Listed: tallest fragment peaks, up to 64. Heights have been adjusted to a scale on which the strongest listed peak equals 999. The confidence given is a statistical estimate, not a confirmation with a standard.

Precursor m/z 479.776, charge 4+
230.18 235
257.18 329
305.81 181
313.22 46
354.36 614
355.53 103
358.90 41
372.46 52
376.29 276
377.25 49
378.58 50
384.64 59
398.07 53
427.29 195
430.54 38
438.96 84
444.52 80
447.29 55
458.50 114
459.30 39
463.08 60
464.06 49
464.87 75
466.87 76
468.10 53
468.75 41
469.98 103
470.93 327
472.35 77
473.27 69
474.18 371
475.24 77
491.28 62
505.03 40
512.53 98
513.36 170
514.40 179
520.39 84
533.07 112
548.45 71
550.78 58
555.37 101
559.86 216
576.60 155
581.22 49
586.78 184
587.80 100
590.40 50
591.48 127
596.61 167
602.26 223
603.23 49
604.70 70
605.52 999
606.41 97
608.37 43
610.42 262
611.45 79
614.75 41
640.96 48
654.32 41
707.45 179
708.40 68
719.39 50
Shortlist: {"[+229.1629]-EDQYSK[+229.1629]PPHK[+229.1629]": "99%"}
PTMs: a TMT 6/10/11-plex tag on the N-terminus, a TMT 6/10/11-plex tag on K6 and a TMT 6/10/11-plex tag on K10
Intensity explained: 50%
Backbone bonds with an ion: 8 of 9
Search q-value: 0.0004
Protein match: Fibronectin type III domain-containing protein 3B (FNDC3B, Q53EP0)
Position in protein: 184-193
Order not shown by the fragments: E1-D2
Marked peaks: 376.29 = y1, 513.36 = y2, 257.18 = y2(2+), 610.42 = y3, 305.81 = y3(2+), 707.45 = y4, 354.36 = y4(2+), 533.07 = y5(2+), 576.60 = y6(2+), 474.18 = b2, 602.26 = b3, 605.52 = b6(2+), 377.25 = y1 isotope, 475.24 = b2 isotope, 603.23 = b3 isotope, 611.45 = y3 isotope, 708.40 = y4 isotope

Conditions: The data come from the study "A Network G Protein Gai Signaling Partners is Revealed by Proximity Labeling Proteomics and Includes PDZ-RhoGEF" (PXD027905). Taxon: Homo sapiens. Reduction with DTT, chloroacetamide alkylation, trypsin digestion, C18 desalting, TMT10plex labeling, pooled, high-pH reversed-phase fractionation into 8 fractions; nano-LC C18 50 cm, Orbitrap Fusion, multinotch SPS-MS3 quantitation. The peptides result from digestion with trypsin. MS instrument: Orbitrap Fusion | fragmentation: CID. The fragment scans are low resolution (about ±0.5 m/z).